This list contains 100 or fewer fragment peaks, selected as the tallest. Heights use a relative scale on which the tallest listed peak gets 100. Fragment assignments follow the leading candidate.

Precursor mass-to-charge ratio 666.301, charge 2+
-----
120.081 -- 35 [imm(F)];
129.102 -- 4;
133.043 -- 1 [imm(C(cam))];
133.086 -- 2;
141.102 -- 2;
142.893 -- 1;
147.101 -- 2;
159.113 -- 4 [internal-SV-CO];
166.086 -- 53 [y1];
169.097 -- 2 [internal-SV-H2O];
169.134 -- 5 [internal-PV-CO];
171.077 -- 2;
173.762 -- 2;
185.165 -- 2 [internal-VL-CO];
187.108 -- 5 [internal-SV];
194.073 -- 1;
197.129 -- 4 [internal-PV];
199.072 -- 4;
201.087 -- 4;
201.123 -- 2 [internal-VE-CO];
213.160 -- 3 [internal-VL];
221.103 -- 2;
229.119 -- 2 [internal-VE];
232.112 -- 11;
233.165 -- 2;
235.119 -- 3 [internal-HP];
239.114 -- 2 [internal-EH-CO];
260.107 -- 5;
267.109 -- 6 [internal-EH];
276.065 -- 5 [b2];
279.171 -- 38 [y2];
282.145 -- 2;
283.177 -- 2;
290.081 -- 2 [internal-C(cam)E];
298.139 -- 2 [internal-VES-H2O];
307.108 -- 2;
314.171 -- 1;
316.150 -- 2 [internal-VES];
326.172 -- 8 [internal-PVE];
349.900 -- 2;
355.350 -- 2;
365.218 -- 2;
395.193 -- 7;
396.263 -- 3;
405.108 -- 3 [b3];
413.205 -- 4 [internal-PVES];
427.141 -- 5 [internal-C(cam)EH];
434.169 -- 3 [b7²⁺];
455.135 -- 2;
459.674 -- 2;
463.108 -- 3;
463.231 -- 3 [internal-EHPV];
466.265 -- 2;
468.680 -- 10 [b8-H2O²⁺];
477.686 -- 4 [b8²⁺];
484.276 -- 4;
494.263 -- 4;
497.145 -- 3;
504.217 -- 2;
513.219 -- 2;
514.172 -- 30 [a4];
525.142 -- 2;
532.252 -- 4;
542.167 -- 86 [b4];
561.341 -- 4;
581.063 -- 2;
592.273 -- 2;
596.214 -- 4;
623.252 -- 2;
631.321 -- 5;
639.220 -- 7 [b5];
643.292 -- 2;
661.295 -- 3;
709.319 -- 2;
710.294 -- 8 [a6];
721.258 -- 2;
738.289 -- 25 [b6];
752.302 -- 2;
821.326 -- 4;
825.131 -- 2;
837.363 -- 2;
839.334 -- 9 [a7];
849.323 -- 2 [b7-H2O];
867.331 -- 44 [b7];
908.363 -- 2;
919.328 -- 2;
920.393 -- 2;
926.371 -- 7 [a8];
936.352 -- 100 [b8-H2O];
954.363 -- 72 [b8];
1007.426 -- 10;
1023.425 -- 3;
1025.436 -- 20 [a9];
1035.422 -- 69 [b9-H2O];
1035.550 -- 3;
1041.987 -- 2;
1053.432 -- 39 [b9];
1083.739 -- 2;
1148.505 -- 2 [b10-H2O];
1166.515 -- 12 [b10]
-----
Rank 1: DC(cam)EHPVESVLF
Confidence: 0.99
Next best: none in contention
Elemental formula: C58H86N14O20S
Intensity explained: 82%
From protein: U3 small nucleolar RNA-associated protein 15 homolog (CELE_Y23H5B.5, Q9N477)
Observed mass: 1330.587 Da
Order not shown by the fragments: D1-C2

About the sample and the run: The material is from Caenorhabditis elegans. Meiotic nuclei isolated from young adults; anti-HA immunoprecipitation of SYP-4::HA, SDS-PAGE, in-gel trypsin or chymotrypsin digestion; nanoLC C18 (HSS T3) coupled to Orbitrap Fusion Lumos, positive mode, data-dependent MS/MS; Mascot search with phospho (STY). Protein digestion was performed with chymotrypsin.